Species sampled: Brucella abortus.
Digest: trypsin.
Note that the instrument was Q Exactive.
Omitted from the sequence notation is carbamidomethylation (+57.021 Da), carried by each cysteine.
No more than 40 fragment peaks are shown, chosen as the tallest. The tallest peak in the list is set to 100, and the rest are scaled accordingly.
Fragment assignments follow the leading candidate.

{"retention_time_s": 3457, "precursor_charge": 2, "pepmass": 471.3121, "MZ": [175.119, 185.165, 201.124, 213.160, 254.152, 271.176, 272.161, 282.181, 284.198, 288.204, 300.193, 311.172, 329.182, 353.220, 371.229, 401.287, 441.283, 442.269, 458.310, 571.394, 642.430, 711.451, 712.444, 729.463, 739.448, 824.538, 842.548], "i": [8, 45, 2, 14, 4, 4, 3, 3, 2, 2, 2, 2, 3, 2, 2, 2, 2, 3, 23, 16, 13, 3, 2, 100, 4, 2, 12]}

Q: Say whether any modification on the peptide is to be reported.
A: No, none.

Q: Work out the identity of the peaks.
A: 175.119 y1; 288.204 y2; 401.287 y3; 458.310 y4; 571.394 y5; 642.430 y6; 729.463 y7; 842.548 y8; 213.160 b2; 300.193 b3; 371.229 b4; 271.176 y2-NH3; 441.283 y4-NH3; 711.451 y7-H2O; 824.538 y8-H2O; 282.181 b3-H2O; 353.220 b4-H2O; 185.165 a2; 201.124 internal LS; 254.152 internal LSA-H2O; 272.161 internal LSA; 284.198 internal IGL; 329.182 internal SAIG

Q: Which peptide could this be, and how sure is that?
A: VLSAIGLLR - 99%

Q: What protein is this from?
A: UspA domain-containing protein (BruAb1_1052, Q57D84), residues 19 to 27.